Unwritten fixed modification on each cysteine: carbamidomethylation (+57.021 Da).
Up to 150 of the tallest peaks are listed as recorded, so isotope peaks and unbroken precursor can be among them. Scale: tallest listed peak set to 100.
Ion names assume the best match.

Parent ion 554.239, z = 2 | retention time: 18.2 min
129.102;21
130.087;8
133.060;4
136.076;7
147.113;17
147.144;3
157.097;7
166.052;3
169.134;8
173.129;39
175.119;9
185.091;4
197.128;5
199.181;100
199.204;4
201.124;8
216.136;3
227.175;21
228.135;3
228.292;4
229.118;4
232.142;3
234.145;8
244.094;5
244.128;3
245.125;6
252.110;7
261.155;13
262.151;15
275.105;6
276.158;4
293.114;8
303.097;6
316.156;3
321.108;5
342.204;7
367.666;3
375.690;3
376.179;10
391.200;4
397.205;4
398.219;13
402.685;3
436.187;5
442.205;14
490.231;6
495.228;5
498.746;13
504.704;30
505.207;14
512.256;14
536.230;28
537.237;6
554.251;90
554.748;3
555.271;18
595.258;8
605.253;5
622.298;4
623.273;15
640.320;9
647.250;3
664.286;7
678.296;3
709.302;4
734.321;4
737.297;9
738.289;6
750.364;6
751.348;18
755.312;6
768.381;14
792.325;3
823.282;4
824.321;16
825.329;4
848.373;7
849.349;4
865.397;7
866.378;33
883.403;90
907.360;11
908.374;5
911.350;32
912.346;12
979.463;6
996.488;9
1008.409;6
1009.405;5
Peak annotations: 147.11 [y1 +K], 276.16 [y2 +E], 436.19 [y3 +C], 678.30 [y5 +NQ], 792.33 [y6 +N], 907.36 [y7 +D], 201.12 [b2 +SL], 316.16 [b3 +D], 129.10 [y1-H2O], 130.09 [y1-NH3], 173.13 [a2]
Best hit: SLDNNQCEK (fairly confident)
Chemical formula: C42H70N14O19S
Calculated monoisotopic mass: 1106.4662 Da
Explained intensity: 12%
Backbone bonds with an ion: 6 of 8
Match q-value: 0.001
Residues whose order the peaks leave open: S1-L2, N5-Q6

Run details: Source species: Bombyx mori. Sample conditions: material: whole animal; time: egg, freshly laid (white); stage: egg. Protein cleavage by trypsin. The fragmentation method was HCD, and the measurements were made on Orbitrap Exploris 480.